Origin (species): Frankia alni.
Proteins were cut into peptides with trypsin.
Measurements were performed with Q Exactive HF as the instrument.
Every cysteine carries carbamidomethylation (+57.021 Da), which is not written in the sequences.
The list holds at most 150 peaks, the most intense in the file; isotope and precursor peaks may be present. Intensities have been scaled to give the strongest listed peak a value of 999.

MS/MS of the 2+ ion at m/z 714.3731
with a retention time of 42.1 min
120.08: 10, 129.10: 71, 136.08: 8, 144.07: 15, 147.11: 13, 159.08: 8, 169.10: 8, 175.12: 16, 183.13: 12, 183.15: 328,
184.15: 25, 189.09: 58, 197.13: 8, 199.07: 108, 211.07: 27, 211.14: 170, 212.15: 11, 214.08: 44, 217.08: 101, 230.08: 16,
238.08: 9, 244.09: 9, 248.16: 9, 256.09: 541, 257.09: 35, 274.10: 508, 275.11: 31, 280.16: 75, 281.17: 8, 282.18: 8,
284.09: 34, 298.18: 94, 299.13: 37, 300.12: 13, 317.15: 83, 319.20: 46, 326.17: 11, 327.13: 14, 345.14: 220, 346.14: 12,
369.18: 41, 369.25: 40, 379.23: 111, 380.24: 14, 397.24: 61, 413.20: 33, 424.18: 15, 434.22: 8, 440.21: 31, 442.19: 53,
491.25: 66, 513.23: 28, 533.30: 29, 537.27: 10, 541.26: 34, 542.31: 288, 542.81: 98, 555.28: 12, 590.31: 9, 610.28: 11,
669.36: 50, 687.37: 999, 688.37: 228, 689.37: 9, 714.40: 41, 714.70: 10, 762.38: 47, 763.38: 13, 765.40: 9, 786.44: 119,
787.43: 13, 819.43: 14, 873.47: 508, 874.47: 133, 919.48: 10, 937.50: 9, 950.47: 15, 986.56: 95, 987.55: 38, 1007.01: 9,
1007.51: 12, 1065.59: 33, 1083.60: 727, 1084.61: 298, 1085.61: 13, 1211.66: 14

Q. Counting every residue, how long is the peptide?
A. Length: 15 residues.

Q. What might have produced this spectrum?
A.
1) DTGAPISVPVGDATK (prob. 99%)

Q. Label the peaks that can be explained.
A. y1-H2O at 129.10 | y1 at 147.11 | internal-TG at 159.08 | internal-AP at 169.10 | internal-PI-CO at 183.15 | internal-PI-CO isotope at 184.15 | a2 at 189.09 | internal-VP at 197.13 | b2-H2O at 199.07 | internal-PI at 211.14 | internal-PI isotope at 212.15 | b2 at 217.08 | internal-GDA at 244.09 | y2 at 248.16 | b3-H2O at 256.09 | b3-H2O isotope at 257.09 | b3 at 274.10 | b3 isotope at 275.11 | internal-PIS-H2O at 280.16 | internal-PIS-H2O isotope at 281.17 | internal-API at 282.18 | internal-PIS at 298.18 | a4 at 317.15 | y3 at 319.20 | b4-H2O at 327.13 | b4 at 345.14 | b4 isotope at 346.14 | internal-PVGD at 369.18 | internal-PISV at 397.24 | b5-H2O at 424.18 | y4 at 434.22 | internal-PVGDA at 440.21 | b5 at 442.19 | y5 at 491.25 | y11-H2O++ at 533.30 | b6-H2O at 537.27 | internal-PVGDAT at 541.26 | y11++ at 542.31 | y11++ isotope at 542.81 | b6 at 555.28 | y6 at 590.31 | y7-H2O at 669.36 | y7 at 687.37 | y7 isotope at 688.37 | y7 2nd isotope at 689.37 | y8 at 786.44 | y8 isotope at 787.43 | y9 at 873.47 | y9 isotope at 874.47 | b10-H2O at 919.48 | b10 at 937.50 | y10 at 986.56 | y11-H2O at 1065.59 | y11 at 1083.60 | y11 isotope at 1084.61 | y11 2nd isotope at 1085.61 | y13 at 1211.66

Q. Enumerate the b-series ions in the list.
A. b2, b3, b4, b5, b6 and b10.

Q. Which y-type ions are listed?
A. y1, y2, y3, y4, y5, y6, y7, y8, y9, y10, y11 and y13.

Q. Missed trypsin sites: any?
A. Zero missed sites.

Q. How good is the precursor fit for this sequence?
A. The calculated value is m/z 714.3725, and the resulting error is +0.9 ppm.